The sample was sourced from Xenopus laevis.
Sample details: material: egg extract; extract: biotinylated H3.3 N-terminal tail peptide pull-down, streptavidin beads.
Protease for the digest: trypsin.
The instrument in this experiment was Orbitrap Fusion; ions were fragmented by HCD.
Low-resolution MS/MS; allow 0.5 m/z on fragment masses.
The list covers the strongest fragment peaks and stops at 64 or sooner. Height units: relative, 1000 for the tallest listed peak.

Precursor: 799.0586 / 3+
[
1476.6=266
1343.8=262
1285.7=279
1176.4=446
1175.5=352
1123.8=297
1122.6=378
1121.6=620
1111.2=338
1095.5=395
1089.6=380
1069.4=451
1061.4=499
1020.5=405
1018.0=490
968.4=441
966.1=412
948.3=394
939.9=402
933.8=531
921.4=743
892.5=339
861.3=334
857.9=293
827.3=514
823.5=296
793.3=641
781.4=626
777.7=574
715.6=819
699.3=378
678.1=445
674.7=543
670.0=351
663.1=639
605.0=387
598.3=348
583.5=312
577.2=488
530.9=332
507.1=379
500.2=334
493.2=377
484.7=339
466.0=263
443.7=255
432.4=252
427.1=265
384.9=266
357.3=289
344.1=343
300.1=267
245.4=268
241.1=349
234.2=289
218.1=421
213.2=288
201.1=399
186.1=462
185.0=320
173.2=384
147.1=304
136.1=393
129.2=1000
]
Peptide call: KVEGGEINCMNVTVQESPFVSK
Confidence in the match: very strong
PTMs: none; Monoisotopic mass: 2394.1559 Da; Error: -0.8 ppm; Bond coverage: 11 of 21; Species: Xenopus laevis; Measured neutral mass: 2394.154 Da; Order not shown by the fragments: K1-N8, E16-S17, P18-V20
Peak labels: y1 +K 147.1 | y2 +S 234.2 | y5 +PFV 577.2 | y7 +ES 793.3 | y8 +Q 921.4 | y9 +V 1020.5 | y10 +T 1121.6 | b8 827.3 | b9++ +C 466.0 | b10 +M 1061.4 | b11 +N 1175.5 | b7++ or b3 357.3 | b16-NH3++ or b16-H2O++ 857.9 | y10 iso1 1122.6